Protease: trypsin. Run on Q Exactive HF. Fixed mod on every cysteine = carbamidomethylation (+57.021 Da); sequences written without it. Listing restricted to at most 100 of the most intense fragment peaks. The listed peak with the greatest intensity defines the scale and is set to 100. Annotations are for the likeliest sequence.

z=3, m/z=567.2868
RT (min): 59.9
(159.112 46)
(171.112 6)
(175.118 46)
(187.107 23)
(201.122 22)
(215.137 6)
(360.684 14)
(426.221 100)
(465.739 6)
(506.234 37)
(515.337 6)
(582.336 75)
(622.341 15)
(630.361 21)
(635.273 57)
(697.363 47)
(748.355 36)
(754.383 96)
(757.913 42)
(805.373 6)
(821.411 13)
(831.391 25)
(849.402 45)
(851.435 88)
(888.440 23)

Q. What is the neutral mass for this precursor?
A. Neutral mass: 1698.839 Da; formula: (m/z − 1.00728) × 3.

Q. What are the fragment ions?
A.
| m/z | ion |
|---|---|
| 175.118 | y1+ |
| 582.336 | y4+ |
| 697.363 | y5+ |
| 754.383 | y6+ |
| 851.435 | y7+ |
| 426.221 | y7++ |
| 506.234 | b4+ |
| 635.273 | b5+ |
| 748.355 | b6+ |
| 849.402 | b7+ |
| 831.391 | b7-H2O+ |
| 821.411 | a7+ |
| 215.137 | IT internal |

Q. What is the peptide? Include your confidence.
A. SFRN[Deamidated]EITPGN[Deamidated]FIFR (fairly confident)